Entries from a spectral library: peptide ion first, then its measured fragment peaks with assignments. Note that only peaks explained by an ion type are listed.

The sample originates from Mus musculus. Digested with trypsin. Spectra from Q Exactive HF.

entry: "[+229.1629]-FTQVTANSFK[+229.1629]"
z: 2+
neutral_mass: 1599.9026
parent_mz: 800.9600
mass_to_charge: [120.0813, 230.1138, 230.1703, 329.1817, 349.2436, 376.2761, 377.2390, 450.2921, 460.2756, 478.2869, 523.3443, 562.3214, 578.3506, 588.3358, 592.3659, 606.3453, 610.3776, 677.4203, 705.4142, 707.3930, 724.4194, 788.4494, 792.4489, 795.4565, 806.4617, 849.5038, 859.4878, 877.5022, 896.5062, 991.5383, 995.5748, 1078.5693, 1123.6310, 1224.6833]
y: [2.9, 5.1, 100.0, 1.6, 13.3, 25.3, 19.6, 3.9, 3.0, 12.4, 9.1, 3.5, 7.9, 3.6, 1.6, 27.4, 10.8, 6.7, 13.1, 1.8, 9.2, 2.6, 2.0, 9.5, 9.2, 1.7, 2.4, 4.6, 11.2, 5.6, 5.4, 3.1, 2.0, 4.0]
ann: ["F immonium", "internal TQ", "cleaved tag", "internal TQV", "a1", "y1", "b1", "a2", "b2-H2O", "b2", "y2", "y8++", "a3", "b3-H2O", "y3-H2O", "b3", "y3", "a4", "b4", "y4-NH3", "y4", "b5-H2O", "p-NH3++", "y5", "b5", "a6", "b6-H2O", "b6", "y6", "b7", "y7", "b8", "y8", "y9"]
Certainty: 0.99

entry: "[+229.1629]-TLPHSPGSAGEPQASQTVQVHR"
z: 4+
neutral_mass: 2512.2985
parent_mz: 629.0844
mass_to_charge: [101.0715, 102.0555, 110.0717, 155.0816, 175.1191, 187.0714, 198.1239, 216.0982, 224.1033, 226.1188, 230.1703, 235.1192, 237.1346, 242.1135, 295.1517, 297.1558, 312.1782, 313.1511, 331.2181, 339.7105, 370.1730, 383.2268, 394.2201, 411.2467, 416.3068, 426.2914, 444.3024, 460.2642, 494.7748, 499.2153, 503.7789, 521.2916, 522.2783, 530.2940, 539.3043, 541.3546, 558.8047, 567.8099, 623.3253, 632.3310, 638.3745, 650.4196, 678.4146, 737.4510, 739.4220, 747.4372, 765.4469, 850.4552, 867.4806, 954.5128, 1025.5509, 1250.6625]
y: [12.6, 8.1, 37.4, 6.9, 40.9, 7.3, 9.9, 7.7, 9.5, 37.1, 19.1, 8.2, 5.2, 14.9, 10.0, 9.2, 16.9, 7.5, 23.6, 20.7, 7.6, 23.6, 5.8, 13.8, 8.9, 5.9, 100.0, 9.4, 14.5, 20.9, 12.4, 6.0, 6.4, 14.2, 28.3, 10.1, 13.0, 19.7, 20.8, 42.8, 20.7, 14.0, 37.1, 14.2, 29.1, 5.2, 38.7, 8.5, 14.2, 25.8, 20.0, 9.2]
ann: ["Q immonium", "E immonium", "H immonium", "internal PG", "y1", "internal GE", "internal PQ-CO", "internal SQ", "internal SPG-H2O", "internal PQ", "cleaved tag", "internal PH", "internal VH", "internal SPG", "y2-NH3", "internal PQA", "y2", "internal PGSA", "b1", "b4++", "internal PGSAG", "b5++", "y3-NH3", "y3", "a2", "b2-H2O", "b2", "b7++", "b8-H2O++", "internal PGSAGE", "b8++", "y4-H2O", "y4-NH3", "b9-H2O++", "y4", "b3", "b10-H2O++", "b10++", "b11-H2O++", "b11++", "y5", "a4", "b4", "a5", "y6", "b5-H2O", "b5", "y7-NH3", "y7", "y8", "y9", "y11"]
Certainty: 0.99

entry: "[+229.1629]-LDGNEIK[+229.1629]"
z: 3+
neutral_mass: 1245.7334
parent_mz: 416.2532
mass_to_charge: [102.0555, 230.1706, 315.2595, 343.2548, 376.2763, 458.2810, 487.3087, 489.3605, 515.3033, 601.3525, 629.3473, 730.3947, 758.3882]
y: [7.5, 81.1, 9.8, 19.0, 100.0, 11.2, 2.7, 21.7, 8.2, 5.9, 9.0, 3.7, 2.9]
ann: ["E immonium", "cleaved tag", "a1", "b1", "y1", "b2", "a3", "y2", "b3", "a4", "b4", "a5", "b5"]
Certainty: 0.98

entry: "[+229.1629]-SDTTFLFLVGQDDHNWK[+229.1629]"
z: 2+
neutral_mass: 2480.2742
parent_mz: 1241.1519
mass_to_charge: [110.0719, 120.0812, 230.1705, 233.1652, 252.1095, 253.0935, 261.1604, 289.2076, 317.2023, 362.2065, 367.1374, 376.2762, 432.2299, 505.2808, 515.2676, 533.2781, 562.3553, 606.3303, 616.3141, 634.3259, 659.3755, 676.4000, 753.3984, 763.3861, 781.3948, 813.4595, 866.4852, 894.4792, 928.4862, 1013.5512, 1041.5475, 1154.6362, 1228.5935, 1253.6990, 1254.6937, 1327.6642, 1440.7389]
y: [22.4, 15.8, 100.0, 3.8, 5.6, 4.0, 6.3, 8.1, 14.0, 2.5, 2.4, 39.1, 64.2, 7.1, 3.7, 26.2, 34.3, 14.2, 12.8, 43.0, 3.8, 30.0, 31.6, 13.7, 64.1, 31.9, 14.5, 60.9, 8.5, 11.1, 42.1, 14.8, 11.9, 5.8, 7.2, 4.1, 4.2]
ann: ["H immonium", "F immonium", "cleaved tag", "internal FL-CO", "internal HN", "internal DH", "internal FL", "a1", "b1", "internal TFL", "internal DHN", "y1", "b2", "a3", "b3-H2O", "b3", "y2", "a4", "b4-H2O", "b4", "y3-NH3", "y3", "a5", "b5-H2O", "b5", "y4", "a6", "b6", "y5", "a7", "b7", "b8", "y8", "b9", "b9 iso1", "y9", "y10"]
Certainty: 0.99

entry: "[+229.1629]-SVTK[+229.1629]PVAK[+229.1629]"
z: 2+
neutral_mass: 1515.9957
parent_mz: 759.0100
mass_to_charge: [230.1704, 289.2076, 317.2024, 376.2761, 388.2763, 416.2709, 437.7926, 447.3134, 500.8505, 517.3187, 551.3747, 556.3652, 600.9077, 643.4351, 750.0023, 846.5816, 856.5643, 874.5771, 1000.6932, 1042.6992, 1070.6986, 1101.7388, 1141.7426, 1200.8088]
y: [100.0, 4.9, 15.6, 23.0, 6.4, 9.5, 2.7, 17.3, 2.4, 9.5, 3.3, 3.1, 2.5, 51.5, 3.7, 15.3, 6.1, 24.2, 5.1, 4.5, 6.2, 5.4, 4.9, 2.9]
ann: ["cleaved tag", "a1", "b1", "y1", "a2", "b2", "b4++", "y2", "y5++", "b3", "y6++", "internal TK[+229.1629]P", "y7++", "y4", "p-H2O++", "a4", "b4-H2O", "b4", "y5", "a6", "b6", "y6", "b7", "y7"]
Certainty: 0.99

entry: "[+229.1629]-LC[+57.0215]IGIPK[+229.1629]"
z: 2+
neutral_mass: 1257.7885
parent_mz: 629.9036
mass_to_charge: [230.1705, 315.2597, 331.1437, 343.2545, 376.2762, 473.3292, 475.2906, 503.2859, 588.3755, 616.3703, 643.4373, 673.3917, 758.4800, 786.4757]
y: [100.0, 19.5, 4.8, 28.6, 32.2, 46.7, 3.8, 13.8, 4.7, 4.5, 4.4, 24.5, 8.0, 9.1]
ann: ["cleaved tag", "a1", "internal C[+57.0215]IG", "b1", "y1", "y2", "a2", "b2", "a3", "b3", "y4", "b4", "a5", "b5"]
Certainty: 0.99